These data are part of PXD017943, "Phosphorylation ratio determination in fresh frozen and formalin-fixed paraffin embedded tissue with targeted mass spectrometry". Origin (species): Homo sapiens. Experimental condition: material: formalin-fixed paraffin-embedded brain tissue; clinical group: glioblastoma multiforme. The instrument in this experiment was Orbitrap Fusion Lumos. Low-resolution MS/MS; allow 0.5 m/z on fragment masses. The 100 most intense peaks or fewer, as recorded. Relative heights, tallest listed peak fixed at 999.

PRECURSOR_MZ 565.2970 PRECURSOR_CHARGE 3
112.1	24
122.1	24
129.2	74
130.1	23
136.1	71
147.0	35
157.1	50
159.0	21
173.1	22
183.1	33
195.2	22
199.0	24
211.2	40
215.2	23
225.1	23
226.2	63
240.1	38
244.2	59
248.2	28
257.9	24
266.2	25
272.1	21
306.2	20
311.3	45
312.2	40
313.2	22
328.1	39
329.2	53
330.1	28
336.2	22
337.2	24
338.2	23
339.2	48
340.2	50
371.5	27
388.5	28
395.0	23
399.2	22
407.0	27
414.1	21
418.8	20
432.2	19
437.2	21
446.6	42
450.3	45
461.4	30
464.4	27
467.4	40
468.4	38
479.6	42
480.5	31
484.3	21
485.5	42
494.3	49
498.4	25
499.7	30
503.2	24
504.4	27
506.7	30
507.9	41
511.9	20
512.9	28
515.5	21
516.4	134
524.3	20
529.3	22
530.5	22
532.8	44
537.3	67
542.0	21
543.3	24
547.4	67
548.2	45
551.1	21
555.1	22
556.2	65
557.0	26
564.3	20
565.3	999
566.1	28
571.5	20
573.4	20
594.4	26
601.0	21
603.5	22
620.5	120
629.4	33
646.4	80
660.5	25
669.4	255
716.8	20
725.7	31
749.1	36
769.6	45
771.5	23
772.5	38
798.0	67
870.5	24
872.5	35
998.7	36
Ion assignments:
* 147.0 = y(1)
* 248.2 = y(2)
* 450.3 = y(4)
* 646.4 = y(6)
* 870.5 = y(8)
* 669.4 = y(12)²⁺
* 769.6 = y(14)²⁺
* 798.0 = y(15)²⁺
* 157.1 = b(2)
* 244.2 = b(3)
* 573.4 = b(11)²⁺
* 716.8 = y(13)-H2O²⁺
* 339.2 = b(4)-H2O
* 524.3 = b(11)-H3PO4²⁺
Putative IDs:
1. VGSLPLEKGS[Phospho]PVTTTK (confidence 0.98)
PTMs: phosphorylation on S10
Molecular formula: C71H125N18O27P
Theoretical neutral mass: 1692.8699 Da
Error: -0.4 ppm
Backbone bonds with an ion: 10 of 15
Observed mass: 1692.869 Da
Order not shown by the fragments: P5-K8, G9-S10